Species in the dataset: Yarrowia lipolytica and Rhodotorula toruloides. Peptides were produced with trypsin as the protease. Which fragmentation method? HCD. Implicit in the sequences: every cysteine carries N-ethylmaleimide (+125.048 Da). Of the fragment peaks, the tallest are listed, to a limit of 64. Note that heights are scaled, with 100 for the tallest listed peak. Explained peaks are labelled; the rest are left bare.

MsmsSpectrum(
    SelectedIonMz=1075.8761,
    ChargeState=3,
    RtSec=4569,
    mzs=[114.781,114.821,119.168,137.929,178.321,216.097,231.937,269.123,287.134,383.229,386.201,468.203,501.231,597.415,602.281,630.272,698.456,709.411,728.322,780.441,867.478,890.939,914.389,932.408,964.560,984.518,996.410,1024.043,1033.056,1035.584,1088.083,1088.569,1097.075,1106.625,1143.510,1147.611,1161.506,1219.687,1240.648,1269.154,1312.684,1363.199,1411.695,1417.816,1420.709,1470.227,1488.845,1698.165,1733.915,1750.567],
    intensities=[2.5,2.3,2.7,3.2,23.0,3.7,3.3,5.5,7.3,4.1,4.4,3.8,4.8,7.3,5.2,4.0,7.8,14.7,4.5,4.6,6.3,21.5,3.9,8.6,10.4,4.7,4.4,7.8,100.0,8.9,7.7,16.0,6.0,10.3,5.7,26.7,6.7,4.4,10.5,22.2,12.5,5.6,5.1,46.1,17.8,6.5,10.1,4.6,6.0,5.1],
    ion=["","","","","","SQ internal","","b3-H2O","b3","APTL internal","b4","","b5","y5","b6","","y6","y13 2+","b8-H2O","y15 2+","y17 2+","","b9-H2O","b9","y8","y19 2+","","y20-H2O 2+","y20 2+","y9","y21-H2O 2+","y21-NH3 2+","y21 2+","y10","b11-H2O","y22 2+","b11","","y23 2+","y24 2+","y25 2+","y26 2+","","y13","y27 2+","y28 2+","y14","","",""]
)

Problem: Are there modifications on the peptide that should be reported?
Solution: No, nothing to report.

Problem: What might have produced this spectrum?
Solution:
1. ASQVDTSGWTQPSFSSAAPTLAAHETPLVIR - very strong, 99%